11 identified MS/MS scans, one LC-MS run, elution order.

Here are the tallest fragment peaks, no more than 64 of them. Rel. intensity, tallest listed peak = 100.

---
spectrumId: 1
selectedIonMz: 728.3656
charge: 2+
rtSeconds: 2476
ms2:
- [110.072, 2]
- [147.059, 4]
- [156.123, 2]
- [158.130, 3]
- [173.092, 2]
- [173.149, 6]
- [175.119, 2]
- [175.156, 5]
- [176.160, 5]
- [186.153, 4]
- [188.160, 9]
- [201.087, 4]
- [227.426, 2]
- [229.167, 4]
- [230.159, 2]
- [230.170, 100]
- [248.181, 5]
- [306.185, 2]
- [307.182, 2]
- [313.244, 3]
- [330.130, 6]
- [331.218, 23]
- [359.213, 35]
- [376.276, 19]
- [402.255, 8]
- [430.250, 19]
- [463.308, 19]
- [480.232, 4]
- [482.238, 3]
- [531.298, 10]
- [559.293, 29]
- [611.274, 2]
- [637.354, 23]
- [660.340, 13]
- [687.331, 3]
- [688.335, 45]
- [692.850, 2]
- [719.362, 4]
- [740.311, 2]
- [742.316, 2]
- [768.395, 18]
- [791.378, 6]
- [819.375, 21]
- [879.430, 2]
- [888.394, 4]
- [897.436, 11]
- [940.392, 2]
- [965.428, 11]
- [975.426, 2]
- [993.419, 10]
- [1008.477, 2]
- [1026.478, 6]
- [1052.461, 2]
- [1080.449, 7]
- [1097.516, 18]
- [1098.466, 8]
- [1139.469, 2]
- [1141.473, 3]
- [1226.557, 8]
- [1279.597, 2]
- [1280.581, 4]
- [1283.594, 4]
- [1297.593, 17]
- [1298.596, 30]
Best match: [+229.1629]-EAEEMC[+71.0371]SK[+229.1629]
Posterior probability: 90%
Peak assignments:
  230.170 whole tag
  688.335 b4
  359.213 b1
  559.293 b3
  331.218 a1
  637.354 y3
  819.375 b5
  463.308 y2
  376.276 y1
  430.250 b2
  1097.516 y7
  768.395 y4
  660.340 a4
  897.436 y5
  965.428 a6
  531.298 a3
  993.419 b6
  402.255 a2
  1080.449 b7
  791.378 a5
  1026.478 y6
  330.130 internal AEE
  719.362 p-H2O++
  201.087 internal AE
  173.092 internal AE-CO
  1052.461 a7
  879.430 y5-H2O
  1008.477 y6-H2O

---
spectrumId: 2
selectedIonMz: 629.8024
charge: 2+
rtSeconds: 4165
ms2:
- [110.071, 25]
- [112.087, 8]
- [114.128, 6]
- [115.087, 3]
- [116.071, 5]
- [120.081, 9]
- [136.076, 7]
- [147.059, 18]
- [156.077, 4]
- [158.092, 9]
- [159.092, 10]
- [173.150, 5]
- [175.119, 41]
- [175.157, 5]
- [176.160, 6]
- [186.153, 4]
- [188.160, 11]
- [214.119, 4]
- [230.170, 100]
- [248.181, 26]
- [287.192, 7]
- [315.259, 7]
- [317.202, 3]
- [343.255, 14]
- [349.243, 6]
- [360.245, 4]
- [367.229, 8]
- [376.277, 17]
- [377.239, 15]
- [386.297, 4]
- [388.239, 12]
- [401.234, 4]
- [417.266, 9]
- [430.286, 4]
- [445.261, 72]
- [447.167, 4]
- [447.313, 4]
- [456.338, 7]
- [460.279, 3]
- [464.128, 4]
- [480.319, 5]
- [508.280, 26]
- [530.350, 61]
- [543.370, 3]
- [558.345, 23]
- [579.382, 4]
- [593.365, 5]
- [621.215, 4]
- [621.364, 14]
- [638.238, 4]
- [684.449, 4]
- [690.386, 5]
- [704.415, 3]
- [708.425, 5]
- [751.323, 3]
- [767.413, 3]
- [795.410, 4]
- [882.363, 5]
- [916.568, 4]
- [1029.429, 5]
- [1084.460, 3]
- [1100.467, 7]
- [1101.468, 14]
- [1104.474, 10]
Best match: [+229.1629]-FMIC[+71.0371]C[+71.0371]DR
Posterior probability: 90%
Source protein: Death-inducer obliterator 1 (DIDO1, Q9BTC0)
Position in protein: 281-287
Protein's organism: Homo sapiens
Peak assignments:
  230.170 whole tag
  175.119 y1
  508.280 b2
  377.239 b1
  621.364 b3
  120.081 imm(F)
  158.092 y1-NH3
  112.087 imm(R-NH3)
  349.243 a1
  882.363 y6
  593.365 a3
  447.167 y3-NH3
  795.410 b4
  621.215 y4-NH3
  638.238 y4
  464.128 internal C[+71.0371]C[+71.0371]D
  751.323 y5
  767.413 a4

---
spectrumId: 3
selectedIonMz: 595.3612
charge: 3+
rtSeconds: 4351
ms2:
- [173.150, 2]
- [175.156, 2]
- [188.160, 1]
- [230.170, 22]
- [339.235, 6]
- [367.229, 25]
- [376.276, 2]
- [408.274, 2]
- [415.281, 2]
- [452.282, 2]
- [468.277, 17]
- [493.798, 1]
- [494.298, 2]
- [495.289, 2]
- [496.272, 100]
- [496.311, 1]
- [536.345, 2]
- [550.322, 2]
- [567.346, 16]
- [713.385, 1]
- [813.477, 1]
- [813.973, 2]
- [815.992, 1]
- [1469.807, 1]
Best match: [+229.1629]-LK[+229.1629]ELEYC[+71.0371]K[+229.1629]
Posterior probability: 90%
Source protein: Protein POF1B (POF1B, Q8WVV4)
Position in protein: 419-426
Protein's organism: Homo sapiens
Peak assignments:
  230.170 whole tag
  415.281 b3++
  376.276 y1
  536.345 b5++
  550.322 y2
  713.385 y3

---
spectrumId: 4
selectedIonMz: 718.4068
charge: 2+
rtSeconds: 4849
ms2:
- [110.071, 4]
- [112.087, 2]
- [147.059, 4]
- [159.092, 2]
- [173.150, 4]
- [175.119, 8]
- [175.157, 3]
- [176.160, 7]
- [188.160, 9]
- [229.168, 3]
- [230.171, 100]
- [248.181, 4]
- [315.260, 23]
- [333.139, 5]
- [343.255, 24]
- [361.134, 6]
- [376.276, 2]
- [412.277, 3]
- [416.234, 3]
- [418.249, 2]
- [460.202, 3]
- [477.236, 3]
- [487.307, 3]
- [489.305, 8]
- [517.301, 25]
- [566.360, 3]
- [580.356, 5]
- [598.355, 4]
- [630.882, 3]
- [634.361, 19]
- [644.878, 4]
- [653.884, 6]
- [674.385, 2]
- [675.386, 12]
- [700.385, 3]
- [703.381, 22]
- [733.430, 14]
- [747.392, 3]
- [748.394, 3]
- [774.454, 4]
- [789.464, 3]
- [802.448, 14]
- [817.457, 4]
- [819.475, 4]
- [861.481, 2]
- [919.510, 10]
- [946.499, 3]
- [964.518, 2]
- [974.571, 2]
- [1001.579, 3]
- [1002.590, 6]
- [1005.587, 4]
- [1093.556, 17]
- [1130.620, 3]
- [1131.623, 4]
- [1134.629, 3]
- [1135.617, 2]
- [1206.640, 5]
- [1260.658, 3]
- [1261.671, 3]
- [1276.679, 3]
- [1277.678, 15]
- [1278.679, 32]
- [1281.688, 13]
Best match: [+229.1629]-IC[+71.0371]WVK[+229.1629]EE
Posterior probability: 90%
Source protein: Trifunctional purine biosynthetic protein adenosine-3 (GART, P22102)
Position in protein: 1004-1010
Protein's organism: Homo sapiens
Peak assignments:
  230.171 whole tag
  517.301 b2
  343.255 b1
  315.260 a1
  703.381 b3
  634.361 y3
  1093.556 y6
  733.430 y4
  802.448 b4
  675.386 a3
  919.510 y5
  489.305 a2
  580.356 b5++
  817.457 internal C[+71.0371]WVK[+229.1629]
  774.454 a4
  644.878 b6++
  460.202 internal C[+71.0371]WV
  159.092 imm(W)

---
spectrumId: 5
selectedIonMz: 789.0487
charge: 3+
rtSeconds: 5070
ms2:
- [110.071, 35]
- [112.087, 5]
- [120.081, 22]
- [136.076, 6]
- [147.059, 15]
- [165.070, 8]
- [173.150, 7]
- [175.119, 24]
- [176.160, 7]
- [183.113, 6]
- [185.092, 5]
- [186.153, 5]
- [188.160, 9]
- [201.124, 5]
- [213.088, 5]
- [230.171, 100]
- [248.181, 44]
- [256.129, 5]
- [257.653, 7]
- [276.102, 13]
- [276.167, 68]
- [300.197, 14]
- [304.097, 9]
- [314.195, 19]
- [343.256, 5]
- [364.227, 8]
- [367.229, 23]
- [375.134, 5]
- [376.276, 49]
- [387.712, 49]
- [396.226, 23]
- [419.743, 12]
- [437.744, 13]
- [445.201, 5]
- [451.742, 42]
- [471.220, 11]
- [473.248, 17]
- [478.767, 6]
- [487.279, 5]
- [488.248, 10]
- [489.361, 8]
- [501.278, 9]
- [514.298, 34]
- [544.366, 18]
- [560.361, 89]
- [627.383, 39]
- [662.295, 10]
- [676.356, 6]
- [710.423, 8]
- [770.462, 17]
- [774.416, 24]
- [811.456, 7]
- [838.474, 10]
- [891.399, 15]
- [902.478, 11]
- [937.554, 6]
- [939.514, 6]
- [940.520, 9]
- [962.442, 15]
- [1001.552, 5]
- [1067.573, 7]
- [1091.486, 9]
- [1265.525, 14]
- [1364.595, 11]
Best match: [+229.1629]-HFIM[+15.9949]QVVC[+71.0371]EATQC[+71.0371]PDTR
Posterior probability: 90%
Source protein: Importin subunit beta-1 (KPNB1, Q14974)
Position in protein: 216-232
Protein's organism: Homo sapiens
Peak assignments:
  230.171 whole tag
  276.167 y2
  387.712 b4++
  451.742 b5++
  627.383 b3
  110.071 imm(H)
  514.298 b2
  774.416 b4
  175.119 y1
  367.229 b1
  120.081 imm(F)
  314.195 b3++
  891.399 y7
  962.442 y8
  1265.525 y10
  276.102 internal M[+15.9949]Q
  471.220 y4-NH3
  902.478 b5
  1364.595 y11
  838.474 b5-CH4SO
  662.295 y5
  488.248 y4
  304.097 internal C[+71.0371]E
  501.278 b6++
  1091.486 y9
  710.423 b4-CH4SO
  257.653 b2++
  112.087 imm(R-NH3)
  185.092 internal PD-CO
  375.134 internal C[+71.0371]EA
  213.088 internal PD
  1001.552 b6

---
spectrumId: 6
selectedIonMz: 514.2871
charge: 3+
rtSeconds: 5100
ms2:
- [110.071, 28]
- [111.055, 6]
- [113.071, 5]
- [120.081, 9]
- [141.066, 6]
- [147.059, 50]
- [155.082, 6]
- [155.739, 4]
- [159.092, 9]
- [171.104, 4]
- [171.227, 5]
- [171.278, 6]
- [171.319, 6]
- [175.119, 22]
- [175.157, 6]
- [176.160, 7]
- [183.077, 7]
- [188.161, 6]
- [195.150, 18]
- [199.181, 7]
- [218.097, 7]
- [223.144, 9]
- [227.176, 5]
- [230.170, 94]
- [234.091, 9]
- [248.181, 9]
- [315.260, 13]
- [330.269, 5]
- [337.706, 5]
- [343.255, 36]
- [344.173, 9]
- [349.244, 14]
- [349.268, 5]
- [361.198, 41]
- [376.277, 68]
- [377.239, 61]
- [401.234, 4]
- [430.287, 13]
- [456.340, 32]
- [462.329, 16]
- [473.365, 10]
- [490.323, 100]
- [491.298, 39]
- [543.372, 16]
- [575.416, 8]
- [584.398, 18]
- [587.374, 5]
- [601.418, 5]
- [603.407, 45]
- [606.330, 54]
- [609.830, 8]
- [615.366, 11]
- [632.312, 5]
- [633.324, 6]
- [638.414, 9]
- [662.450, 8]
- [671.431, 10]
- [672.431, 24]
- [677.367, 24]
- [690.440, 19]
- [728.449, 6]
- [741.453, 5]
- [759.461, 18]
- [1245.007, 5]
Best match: [+229.1629]-FILSC[+71.0371]ADDK[+229.1629]
Posterior probability: 90%
Source protein: Platelet-activating factor acetylhydrolase IB subunit beta (PAFAH1B1, P43034)
Position in protein: 352-360
Protein's organism: Homo sapiens
Peak assignments:
  490.323 b2
  230.170 whole tag
  376.277 y1
  377.239 b1
  606.330 y3
  603.407 b3
  491.298 y2
  677.367 y4
  672.431 b4-H2O
  690.440 b4
  462.329 a2
  349.244 a1
  120.081 imm(F)
  575.416 a3
  199.181 internal IL-CO
  227.176 internal IL

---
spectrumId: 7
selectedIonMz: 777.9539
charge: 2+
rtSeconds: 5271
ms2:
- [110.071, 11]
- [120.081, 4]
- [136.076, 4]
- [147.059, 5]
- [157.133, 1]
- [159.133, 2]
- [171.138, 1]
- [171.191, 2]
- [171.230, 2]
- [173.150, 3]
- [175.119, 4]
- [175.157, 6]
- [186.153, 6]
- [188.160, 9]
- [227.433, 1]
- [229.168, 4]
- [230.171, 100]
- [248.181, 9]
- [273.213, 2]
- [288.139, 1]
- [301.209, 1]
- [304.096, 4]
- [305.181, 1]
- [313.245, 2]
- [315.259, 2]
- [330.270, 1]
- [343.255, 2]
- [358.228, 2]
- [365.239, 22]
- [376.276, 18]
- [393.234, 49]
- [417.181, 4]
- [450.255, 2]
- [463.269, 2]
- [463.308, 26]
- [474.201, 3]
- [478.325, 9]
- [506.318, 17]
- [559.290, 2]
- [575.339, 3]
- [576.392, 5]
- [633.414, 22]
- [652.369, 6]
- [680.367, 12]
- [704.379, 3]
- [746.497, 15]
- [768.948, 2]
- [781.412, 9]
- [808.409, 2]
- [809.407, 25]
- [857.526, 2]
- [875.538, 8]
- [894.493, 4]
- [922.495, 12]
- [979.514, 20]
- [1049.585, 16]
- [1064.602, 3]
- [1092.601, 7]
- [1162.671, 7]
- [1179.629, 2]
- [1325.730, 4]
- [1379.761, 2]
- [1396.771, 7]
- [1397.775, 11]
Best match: [+229.1629]-YIC[+71.0371]ELGISK[+229.1629]
Posterior probability: 90%
Source protein: DNA-directed RNA polymerase III subunit RPC6 (POLR3F, Q9H1D9)
Position in protein: 219-227
Protein's organism: Homo sapiens
Peak assignments:
  230.171 whole tag
  393.234 b1
  463.308 y2
  809.407 b4
  365.239 a1
  633.414 y4
  979.514 b6
  376.276 y1
  506.318 b2
  1049.585 y7
  746.497 y5
  922.495 b5
  680.367 b3
  781.412 a4
  478.325 a2
  875.538 y6
  1092.601 b7
  1162.671 y8
  652.369 a3
  576.392 y3
  894.493 a5
  136.076 imm(Y)
  417.181 internal IC[+71.0371]E
  304.096 internal C[+71.0371]E
  1064.602 a7
  474.201 internal C[+71.0371]ELG
  768.948 p-H2O++
  1179.629 b8
  857.526 y6-H2O
  288.139 internal IC[+71.0371]

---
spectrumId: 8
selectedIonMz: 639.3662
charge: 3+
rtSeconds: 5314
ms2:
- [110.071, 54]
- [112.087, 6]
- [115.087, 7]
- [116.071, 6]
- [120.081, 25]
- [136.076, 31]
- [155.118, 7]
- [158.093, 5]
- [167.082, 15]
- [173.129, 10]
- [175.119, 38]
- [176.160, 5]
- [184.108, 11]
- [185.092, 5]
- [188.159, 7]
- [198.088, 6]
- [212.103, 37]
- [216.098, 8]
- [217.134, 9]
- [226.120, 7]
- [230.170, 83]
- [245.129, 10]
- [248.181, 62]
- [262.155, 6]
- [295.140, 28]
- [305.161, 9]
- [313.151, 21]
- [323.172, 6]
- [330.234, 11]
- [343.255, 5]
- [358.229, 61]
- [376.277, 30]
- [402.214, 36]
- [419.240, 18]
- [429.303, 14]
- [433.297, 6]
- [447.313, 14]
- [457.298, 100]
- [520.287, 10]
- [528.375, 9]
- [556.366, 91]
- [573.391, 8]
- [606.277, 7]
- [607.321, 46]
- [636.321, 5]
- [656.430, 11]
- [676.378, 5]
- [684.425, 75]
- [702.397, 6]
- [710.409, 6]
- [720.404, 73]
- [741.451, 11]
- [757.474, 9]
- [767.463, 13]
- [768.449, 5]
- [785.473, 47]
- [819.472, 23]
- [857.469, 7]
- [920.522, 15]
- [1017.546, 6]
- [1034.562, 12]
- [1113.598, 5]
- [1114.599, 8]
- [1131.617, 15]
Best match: (tmt)-QVVQTPNTVLSTPFR
Posterior probability: 99%
Modifications: a TMT 6/10/11-plex tag on the N-terminus
Source protein: Cell division cycle 5-like protein (CDC5L, Q99459)
Position in protein: 400-414
Protein's organism: Homo sapiens
Peak assignments:
  457.298 b2
  556.366 b3
  230.170 whole tag
  684.425 b4
  720.404 y6
  358.229 b1
  785.473 b5
  607.321 y5
  175.119 y1
  212.103 internal PN
  402.214 y3-NH3
  295.140 internal TPN-H2O
  120.081 imm(F)
  819.472 y7
  313.151 internal TPN
  419.240 y3
  920.522 y8
  1131.617 y10
  429.303 a2
  767.463 b5-H2O
  1034.562 y9
  330.234 a1
  656.430 a4
  184.108 internal PN-CO
  520.287 y4
  245.129 internal PF
  305.161 y2-NH3
  757.474 a5
  217.134 internal PF-CO
  528.375 a3
  216.098 internal NT
  1114.599 y10-NH3
  112.087 imm(R-NH3)
  1017.546 y9-NH3
  198.088 internal NT-H2O
  702.397 y6-H2O
  158.093 y1-NH3
  1113.598 y10-H2O
  768.449 b5-NH3

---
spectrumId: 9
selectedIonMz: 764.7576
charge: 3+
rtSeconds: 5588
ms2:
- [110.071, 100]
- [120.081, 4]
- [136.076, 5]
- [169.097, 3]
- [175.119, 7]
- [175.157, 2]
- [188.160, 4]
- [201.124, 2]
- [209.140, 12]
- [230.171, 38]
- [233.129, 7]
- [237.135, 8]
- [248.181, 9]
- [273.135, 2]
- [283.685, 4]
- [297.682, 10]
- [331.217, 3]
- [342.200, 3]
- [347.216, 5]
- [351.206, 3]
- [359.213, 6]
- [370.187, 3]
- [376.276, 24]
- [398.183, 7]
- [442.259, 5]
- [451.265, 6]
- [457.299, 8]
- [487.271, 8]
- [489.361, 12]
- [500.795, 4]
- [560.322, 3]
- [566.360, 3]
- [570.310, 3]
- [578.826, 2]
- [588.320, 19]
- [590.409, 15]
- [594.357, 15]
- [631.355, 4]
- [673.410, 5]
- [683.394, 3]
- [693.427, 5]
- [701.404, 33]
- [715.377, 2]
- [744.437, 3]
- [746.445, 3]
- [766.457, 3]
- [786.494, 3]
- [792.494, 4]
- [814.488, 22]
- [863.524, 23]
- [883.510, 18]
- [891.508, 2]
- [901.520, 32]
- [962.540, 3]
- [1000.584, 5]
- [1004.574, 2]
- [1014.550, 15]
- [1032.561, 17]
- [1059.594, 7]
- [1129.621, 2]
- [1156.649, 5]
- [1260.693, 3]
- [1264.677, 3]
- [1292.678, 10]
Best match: [+229.1629]-EQTLISMPYHVC[+71.0371]TLK[+229.1629]
Posterior probability: 90%
Source protein: Translocation protein SEC63 homolog (SEC63, Q9UGP8)
Position in protein: 660-674
Protein's organism: Homo sapiens
Peak assignments:
  110.071 imm(H)
  230.171 whole tag
  701.404 b4
  901.520 b6
  376.276 y1
  863.524 y5
  814.488 b5
  588.320 b3
  883.510 b6-H2O
  1032.561 b7
  1014.550 b7-H2O
  590.409 y3
  489.361 y2
  209.140 internal HV-CO
  1292.678 b9
  487.271 b2
  237.135 internal HV
  398.183 internal PYH
  359.213 b1
  136.076 imm(Y)
  1000.584 y6
  673.410 a4
  500.795 y6++
  1264.677 a9
  560.322 a3
  331.217 a1
  1260.693 y8
  570.310 b3-H2O
  746.445 y4-H2O
  683.394 b4-H2O
  786.494 a5
  1129.621 b8
  201.124 internal IS
  715.377 b10++

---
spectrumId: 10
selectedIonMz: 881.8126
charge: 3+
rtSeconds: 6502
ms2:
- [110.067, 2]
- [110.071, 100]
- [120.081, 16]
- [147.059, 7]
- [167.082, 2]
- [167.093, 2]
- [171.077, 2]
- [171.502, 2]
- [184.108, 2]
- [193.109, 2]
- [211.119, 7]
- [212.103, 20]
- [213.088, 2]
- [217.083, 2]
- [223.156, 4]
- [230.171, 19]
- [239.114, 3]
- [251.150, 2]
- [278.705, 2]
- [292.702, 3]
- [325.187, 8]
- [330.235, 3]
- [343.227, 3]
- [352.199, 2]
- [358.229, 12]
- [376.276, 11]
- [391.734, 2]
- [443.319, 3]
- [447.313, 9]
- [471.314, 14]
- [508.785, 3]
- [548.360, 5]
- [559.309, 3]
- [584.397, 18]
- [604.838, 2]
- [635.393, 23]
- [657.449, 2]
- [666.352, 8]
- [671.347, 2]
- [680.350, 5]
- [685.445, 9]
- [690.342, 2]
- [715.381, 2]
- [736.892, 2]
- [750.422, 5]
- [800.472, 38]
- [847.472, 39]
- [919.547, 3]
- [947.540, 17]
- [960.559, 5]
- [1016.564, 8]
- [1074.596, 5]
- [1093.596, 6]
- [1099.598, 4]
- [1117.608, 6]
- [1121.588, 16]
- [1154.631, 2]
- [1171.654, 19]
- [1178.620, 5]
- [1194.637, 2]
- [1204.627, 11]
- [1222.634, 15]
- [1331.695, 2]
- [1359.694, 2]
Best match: [+229.1629]-QLLTDFC[+71.0371]THLPNLPDSTAK[+229.1629]
Posterior probability: 90%
Source protein: COP9 signalosome complex subunit 4 (COPS4, Q9BT78)
Position in protein: 64-82
Protein's organism: Homo sapiens
Peak assignments:
  110.071 imm(H)
  847.472 y6
  800.472 b5
  635.393 y4
  212.103 internal PN
  1171.654 y9
  230.171 whole tag
  584.397 b3
  947.540 b6
  120.081 imm(F)
  1121.588 b7
  1222.634 b8
  471.314 b2
  358.229 b1
  376.276 y1
  1204.627 b8-H2O
  447.313 y2
  685.445 b4
  325.187 internal LPN
  211.119 internal TH-CO
  1093.596 a7
  548.360 y3
  750.422 y5
  960.559 y7
  680.350 b9++
  1074.596 y8
  223.156 internal HL-CO
  919.547 a6
  239.114 internal TH
  330.235 a1
  443.319 a2
  213.088 internal PD
  352.199 internal THL
  1154.631 y9-NH3
  217.083 internal TD
  1194.637 a8
  1359.694 b9
  251.150 internal HL
  184.108 internal PN-CO
  657.449 a4
  736.892 b10++
  671.347 b9-H2O++
  1331.695 a9

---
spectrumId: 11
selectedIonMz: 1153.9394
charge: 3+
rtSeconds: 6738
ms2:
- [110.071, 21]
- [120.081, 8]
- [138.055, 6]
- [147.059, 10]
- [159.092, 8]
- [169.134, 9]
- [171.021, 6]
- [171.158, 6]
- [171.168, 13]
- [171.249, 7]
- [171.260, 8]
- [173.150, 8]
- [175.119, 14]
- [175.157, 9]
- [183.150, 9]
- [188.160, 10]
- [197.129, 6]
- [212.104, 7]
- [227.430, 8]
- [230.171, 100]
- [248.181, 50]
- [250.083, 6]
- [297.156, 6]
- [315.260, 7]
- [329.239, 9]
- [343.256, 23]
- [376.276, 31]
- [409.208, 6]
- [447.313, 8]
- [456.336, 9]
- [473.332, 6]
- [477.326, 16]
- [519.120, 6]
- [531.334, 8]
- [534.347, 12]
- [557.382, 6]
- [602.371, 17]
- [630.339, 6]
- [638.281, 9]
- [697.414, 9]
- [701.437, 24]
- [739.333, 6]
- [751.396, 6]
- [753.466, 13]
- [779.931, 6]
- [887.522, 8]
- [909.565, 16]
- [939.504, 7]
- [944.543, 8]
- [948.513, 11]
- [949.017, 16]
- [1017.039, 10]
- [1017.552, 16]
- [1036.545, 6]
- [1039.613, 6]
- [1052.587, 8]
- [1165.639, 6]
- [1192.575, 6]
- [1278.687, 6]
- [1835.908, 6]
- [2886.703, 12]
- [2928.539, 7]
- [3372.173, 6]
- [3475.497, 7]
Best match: [+229.1629]-ITSAVWGPLGEC[+71.0371]IIAGHESGELNQYSAK[+229.1629]
Posterior probability: 90%
Source protein: Eukaryotic translation initiation factor 3 subunit I (EIF3I, Q13347)
Position in protein: 149-176
Protein's organism: Homo sapiens
Peak assignments:
  230.171 whole tag
  376.276 y1
  701.437 b5
  343.256 b1
  110.071 imm(H)
  602.371 b4
  534.347 y3
  697.414 y4
  531.334 b3
  887.522 b6
  1052.587 y7
  159.092 imm(W)
  944.543 b7
  447.313 y2
  939.504 y6
  315.260 a1

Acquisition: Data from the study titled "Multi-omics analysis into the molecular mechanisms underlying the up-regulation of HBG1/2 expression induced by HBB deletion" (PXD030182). Source organism: Homo sapiens. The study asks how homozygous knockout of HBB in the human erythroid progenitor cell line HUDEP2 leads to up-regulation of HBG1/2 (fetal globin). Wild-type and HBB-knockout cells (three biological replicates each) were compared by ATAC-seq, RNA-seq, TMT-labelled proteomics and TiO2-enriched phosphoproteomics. The sample: strain: HUDEP2; material: cells; mixed conditions: wild type and HBB knockout. Peptides were generated by digestion with trypsin. Setup: LTQ Orbitrap, HCD.